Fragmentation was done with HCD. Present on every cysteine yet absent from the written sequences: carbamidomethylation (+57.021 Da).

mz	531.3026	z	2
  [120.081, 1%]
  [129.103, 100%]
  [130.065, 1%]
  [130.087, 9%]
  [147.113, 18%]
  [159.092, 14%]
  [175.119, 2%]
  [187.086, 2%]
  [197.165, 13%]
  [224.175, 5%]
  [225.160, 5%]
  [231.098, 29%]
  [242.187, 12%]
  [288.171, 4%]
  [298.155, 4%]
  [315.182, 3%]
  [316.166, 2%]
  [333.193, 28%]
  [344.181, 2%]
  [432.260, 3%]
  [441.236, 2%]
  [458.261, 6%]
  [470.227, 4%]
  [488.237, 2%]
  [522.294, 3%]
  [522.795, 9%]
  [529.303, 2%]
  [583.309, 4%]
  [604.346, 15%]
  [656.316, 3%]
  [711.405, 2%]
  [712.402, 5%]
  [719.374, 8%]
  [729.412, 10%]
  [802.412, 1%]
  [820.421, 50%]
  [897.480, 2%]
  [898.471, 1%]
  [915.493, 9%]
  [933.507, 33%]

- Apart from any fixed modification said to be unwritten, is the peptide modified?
  No modifications to list.

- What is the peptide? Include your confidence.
  - KLTDATVWK (99%)

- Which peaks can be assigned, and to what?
  y1 147.113, y2 333.193, y3 432.260, y5 604.346, y6 719.374, y7 820.421, y8 933.507, b2 242.187, b4 458.261, b5 529.303, b7 729.412, b8 915.493, y1-H2O 129.103, y1-NH3 130.087, y2-H2O 315.182, y2-NH3 316.166, y7-H2O 802.412, b2-H2O 224.175, b2-NH3 225.160, b4-NH3 441.236, b7-H2O 711.405, b8-H2O 897.480, b8-NH3 898.471, precursor-H2O++ 522.294, precursor-NH3++ 522.795, imm(W) 159.092

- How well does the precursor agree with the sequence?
  Computed m/z 531.3031, giving -1.0 ppm error.